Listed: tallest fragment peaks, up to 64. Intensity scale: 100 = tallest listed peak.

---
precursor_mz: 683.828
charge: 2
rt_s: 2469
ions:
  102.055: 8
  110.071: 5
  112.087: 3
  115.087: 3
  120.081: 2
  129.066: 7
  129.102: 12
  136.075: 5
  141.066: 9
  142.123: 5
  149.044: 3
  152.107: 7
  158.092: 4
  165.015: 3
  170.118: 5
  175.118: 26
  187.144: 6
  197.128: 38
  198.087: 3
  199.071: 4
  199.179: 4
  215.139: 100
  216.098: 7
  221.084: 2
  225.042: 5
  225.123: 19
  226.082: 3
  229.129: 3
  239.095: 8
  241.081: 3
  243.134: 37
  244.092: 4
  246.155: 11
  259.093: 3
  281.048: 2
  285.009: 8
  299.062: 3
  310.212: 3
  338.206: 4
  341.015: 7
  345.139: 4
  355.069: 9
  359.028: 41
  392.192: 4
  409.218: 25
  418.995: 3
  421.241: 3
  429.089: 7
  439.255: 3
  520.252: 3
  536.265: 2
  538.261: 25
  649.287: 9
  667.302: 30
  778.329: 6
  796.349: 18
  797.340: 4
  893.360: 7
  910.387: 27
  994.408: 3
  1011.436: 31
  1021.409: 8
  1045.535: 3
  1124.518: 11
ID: ELLTNEEEYAR
Assignment confidence: confident
Modified residues: none
Matched intensity: 66%
Bonds covered: 9 of 10
From protein: UDP-N-acetylglucosamine 2-epimerase (non-hydrolyzing) (BG04_3438, A0A0B6AKQ8)
Location: 334-344
Species: Priestia megaterium
Measured neutral mass: 1365.641 Da
Peak identities:
* 215.139 = a2
* 243.134 = b2
* 1011.436 = y8
* 667.302 = y5
* 910.387 = y7
* 175.118 = y1
* 538.261 = y4
* 409.218 = y3
* 225.123 = b2-H2O
* 796.349 = y6
* 246.155 = y2
* 1124.518 = y9
* 649.287 = y5-H2O
* 102.055 = a1
* 893.360 = y7-NH3
* 216.098 = internal TN
* 778.329 = y6-H2O
* 136.075 = imm(Y)
* 158.092 = y1-NH3
* 338.206 = b3-H2O
* 244.092 = internal NE
* 392.192 = y3-NH3
* 345.139 = internal TNE
* 259.093 = internal EE
* 226.082 = internal NE-H2O
* 439.255 = b4-H2O
* 229.129 = y2-NH3
* 112.087 = imm(R-NH3)
* 520.252 = y4-H2O
* 198.087 = internal TN-H2O
* 994.408 = y8-NH3
* 241.081 = internal EE-H2O

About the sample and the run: Sample organism: Priestia megaterium NBRC 15308 = ATCC 14581. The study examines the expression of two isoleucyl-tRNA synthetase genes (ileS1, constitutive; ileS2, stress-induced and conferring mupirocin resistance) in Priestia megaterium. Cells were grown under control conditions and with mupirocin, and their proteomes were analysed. Experimental condition: strain: NBRC 15308 (ATCC 14581). enzyme=trypsin. Mass spectrometer used: Q Exactive.